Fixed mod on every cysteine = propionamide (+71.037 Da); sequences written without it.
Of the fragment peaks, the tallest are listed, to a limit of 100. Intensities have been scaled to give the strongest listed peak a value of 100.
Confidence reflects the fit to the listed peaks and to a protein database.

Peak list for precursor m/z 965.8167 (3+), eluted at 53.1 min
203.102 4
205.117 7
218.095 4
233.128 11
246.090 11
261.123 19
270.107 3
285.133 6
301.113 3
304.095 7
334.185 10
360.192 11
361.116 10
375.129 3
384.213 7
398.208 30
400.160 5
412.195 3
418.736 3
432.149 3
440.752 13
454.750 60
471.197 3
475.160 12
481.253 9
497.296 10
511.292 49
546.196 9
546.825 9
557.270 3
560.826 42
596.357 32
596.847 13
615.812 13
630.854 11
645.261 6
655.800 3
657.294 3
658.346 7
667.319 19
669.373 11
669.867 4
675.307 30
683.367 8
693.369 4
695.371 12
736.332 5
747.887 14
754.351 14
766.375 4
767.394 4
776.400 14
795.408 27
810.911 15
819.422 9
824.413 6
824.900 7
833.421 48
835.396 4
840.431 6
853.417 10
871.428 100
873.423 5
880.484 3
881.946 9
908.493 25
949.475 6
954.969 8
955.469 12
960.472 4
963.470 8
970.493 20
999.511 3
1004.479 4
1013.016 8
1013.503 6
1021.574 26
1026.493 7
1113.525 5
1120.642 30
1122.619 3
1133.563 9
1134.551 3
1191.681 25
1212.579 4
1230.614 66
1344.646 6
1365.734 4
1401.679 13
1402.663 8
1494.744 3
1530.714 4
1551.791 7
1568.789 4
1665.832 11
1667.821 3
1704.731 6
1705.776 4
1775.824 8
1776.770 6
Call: TTQANK[+14.0157]HIIVACEGNPYVPVHFDASV 0.85
Chemical formula: C129H199N35O39S; Calculated monoisotopic mass: 2894.4385 Da; Explained intensity: 75%; Bond coverage: 16 of 25
Peaks accounted for: 871.428 -> y8 | 1230.614 -> y11 | 454.750 -> b8++ | 511.292 -> b9++ | 833.421 -> b15++ | 560.826 -> b10++ | 398.208 -> b7++ | 675.307 -> y6 | 1120.642 -> b10 | 795.408 -> b7 | 1021.574 -> b9 | 908.493 -> b8 | 1191.681 -> b11 | 970.493 -> y9 | 261.123 -> int(PY) | 667.319 -> int(PVHFDA) | 747.887 -> b13++ | 776.400 -> b14++ | 1401.679 -> y13 | 615.812 -> y11++ | 955.469 -> b17-NH3++ 13C | 475.160 -> int(CEGN) | 1665.832 -> b15 | 233.128 -> int(PY-CO) | 246.090 -> int(AC) | 360.192 -> int(PYV) | 334.185 -> int(PVH) | 853.417 -> y8-H2O | 361.116 -> int(CEG) | 881.946 -> b16++ | 481.253 -> int(PVHF) | 1133.563 -> y10 | 683.367 -> b12++ | 963.470 -> b17++ | 954.969 -> b17-NH3++ | 1013.016 -> b18++ | 1551.791 -> b14 | 824.900 -> b15-NH3++ | 205.117 -> y2 | 658.346 -> b6 | 304.095 -> int(CE) | 1344.646 -> y12 | 285.133 -> int(HF) | 824.413 -> b15-H2O++ | 400.160 -> int(HFD) | 693.369 -> int(PYVPVH) | 203.102 -> b2 | 1530.714 -> y14 | 767.394 -> b14-H2O++ | 218.095 -> int(AC-CO) | 1365.734 -> b12 | 375.129 -> int(ACE) | 301.113 -> int(EGN) | 471.197 -> int(HFDA) | 657.294 -> y6-H2O

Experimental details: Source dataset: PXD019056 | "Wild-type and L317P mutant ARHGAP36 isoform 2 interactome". The sample derives from Mus musculus. The sample: strain: NIH-3T3; material: fibroblast cells; treatment: retroviral transduction of ARHGAP36-LAP; time: 24 hours after transduction; medium: DMEM with 10% calf serum; extract: LAP tandem affinity purification (anti-GFP and S-protein beads), on-bead digest. The sample was digested using trypsin.